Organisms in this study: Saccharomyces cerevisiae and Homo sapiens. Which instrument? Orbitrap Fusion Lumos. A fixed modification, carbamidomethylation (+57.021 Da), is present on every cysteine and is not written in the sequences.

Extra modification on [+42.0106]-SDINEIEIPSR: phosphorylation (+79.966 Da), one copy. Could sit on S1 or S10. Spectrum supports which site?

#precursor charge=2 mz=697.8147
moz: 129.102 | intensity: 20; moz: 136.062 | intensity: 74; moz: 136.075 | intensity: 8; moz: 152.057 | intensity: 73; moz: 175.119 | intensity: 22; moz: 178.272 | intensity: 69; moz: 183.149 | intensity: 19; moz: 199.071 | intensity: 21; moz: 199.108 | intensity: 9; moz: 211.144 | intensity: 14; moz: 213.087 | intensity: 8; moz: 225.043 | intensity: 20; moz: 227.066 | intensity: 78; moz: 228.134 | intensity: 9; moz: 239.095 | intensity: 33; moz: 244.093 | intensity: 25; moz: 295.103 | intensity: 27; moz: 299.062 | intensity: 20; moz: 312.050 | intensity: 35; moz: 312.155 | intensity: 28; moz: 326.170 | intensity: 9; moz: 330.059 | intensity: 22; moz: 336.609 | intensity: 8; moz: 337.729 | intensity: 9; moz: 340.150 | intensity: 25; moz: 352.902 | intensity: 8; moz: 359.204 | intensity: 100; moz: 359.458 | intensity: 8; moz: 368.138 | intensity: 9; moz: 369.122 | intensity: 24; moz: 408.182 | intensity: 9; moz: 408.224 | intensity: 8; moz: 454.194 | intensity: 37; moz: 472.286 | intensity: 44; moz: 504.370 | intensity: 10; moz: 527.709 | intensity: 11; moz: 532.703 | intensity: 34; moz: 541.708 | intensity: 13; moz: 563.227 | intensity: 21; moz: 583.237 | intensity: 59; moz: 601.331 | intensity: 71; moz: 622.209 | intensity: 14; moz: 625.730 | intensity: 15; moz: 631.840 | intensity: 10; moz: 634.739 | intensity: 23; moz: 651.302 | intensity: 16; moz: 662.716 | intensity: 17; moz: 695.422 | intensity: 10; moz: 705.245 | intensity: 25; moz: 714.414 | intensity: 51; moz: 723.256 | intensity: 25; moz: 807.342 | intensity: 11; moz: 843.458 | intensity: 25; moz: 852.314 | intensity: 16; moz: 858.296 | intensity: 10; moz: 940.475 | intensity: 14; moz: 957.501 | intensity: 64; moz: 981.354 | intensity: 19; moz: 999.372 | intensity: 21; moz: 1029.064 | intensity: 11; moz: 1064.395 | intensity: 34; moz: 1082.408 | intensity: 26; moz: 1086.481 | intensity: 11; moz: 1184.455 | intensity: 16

[+42.0106]-S[+79.9663]DINEIEIPSR, modified at S1. With the modification on S1 there is a fit to y3 at 359.204, y5 at 601.331 and y8 at 957.501; with it on S10 there is not.

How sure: confident
Peak labels:
- y3, 359.204
- b2-H3PO4, 227.066
- y5, 601.331
- y8, 957.501
- b5-H3PO4, 583.237
- y6, 714.414
- y4, 472.286
- b4-H3PO4, 454.194
- y7, 843.458
- b3-H3PO4, 340.150
- y1, 175.119
- y8-NH3, 940.475